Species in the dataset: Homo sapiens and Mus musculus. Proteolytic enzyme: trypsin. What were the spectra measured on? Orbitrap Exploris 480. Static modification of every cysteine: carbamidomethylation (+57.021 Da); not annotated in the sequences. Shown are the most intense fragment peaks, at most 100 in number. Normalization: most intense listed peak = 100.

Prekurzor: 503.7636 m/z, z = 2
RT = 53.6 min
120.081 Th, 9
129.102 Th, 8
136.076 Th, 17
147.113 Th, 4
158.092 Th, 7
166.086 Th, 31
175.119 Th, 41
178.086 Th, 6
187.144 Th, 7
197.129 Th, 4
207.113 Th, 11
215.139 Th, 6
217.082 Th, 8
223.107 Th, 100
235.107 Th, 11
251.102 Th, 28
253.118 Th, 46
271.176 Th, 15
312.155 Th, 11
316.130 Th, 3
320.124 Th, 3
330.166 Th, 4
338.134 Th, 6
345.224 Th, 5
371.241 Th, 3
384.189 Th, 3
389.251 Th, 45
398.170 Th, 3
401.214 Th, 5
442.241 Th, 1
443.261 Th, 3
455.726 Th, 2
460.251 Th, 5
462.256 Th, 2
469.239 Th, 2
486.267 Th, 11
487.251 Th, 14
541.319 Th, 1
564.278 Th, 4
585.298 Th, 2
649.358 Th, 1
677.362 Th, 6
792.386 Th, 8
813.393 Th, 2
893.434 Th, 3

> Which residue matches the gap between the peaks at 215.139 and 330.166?
The spacing comes out at 115.027. That corresponds to aspartate (D), residue mass 115.027.

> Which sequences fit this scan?
LTDLYPER
Confidence: confident, 99%

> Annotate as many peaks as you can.
136.076 imm(Y) | 158.092 y1-NH3 | 175.119 y1 | 187.144 a2 | 197.129 b2-H2O | 215.139 b2 | 312.155 b3-H2O | 330.166 b3 | 384.189 y3-NH3 | 401.214 y3 | 564.278 y4 | 677.362 y5 | 792.386 y6 | 893.434 y7

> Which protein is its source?
Septin-2 (SEPTIN2, Q15019, Homo sapiens), residues 59 to 66; it is shared, with other genes numbering 1.

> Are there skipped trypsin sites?
It has none.

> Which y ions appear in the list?
y1, y3, y4, y5, y6 and y7.